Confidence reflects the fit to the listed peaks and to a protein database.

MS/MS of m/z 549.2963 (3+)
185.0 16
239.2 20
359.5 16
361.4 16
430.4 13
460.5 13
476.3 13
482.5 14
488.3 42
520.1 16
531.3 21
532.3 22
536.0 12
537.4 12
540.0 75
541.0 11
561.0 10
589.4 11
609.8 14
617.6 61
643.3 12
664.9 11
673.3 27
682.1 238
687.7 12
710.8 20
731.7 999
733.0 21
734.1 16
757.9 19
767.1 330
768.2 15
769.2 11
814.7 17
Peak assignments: 617.6 = y11++, 682.1 = y12++, 731.7 = y13++, 488.3 = y13+++, 767.1 = y14++
First choice: IAVENSLSDKLDSVR [99%]
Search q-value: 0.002; Stretches of unproven order: N5-R15

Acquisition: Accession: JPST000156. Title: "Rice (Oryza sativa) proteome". Material from Oryza sativa was analysed. Tryptic digests of cultured rice cell proteins, optionally fractionated by SCX or IEF; nanoLC-MS/MS on an LTQ Orbitrap hybrid ion trap-orbitrap. Sample conditions: material: undifferentiated cultured cells; extract: tryptic digest. Digestion protease: trypsin. Instrument: LTQ Orbitrap. Fragment tolerance: 0.5 m/z.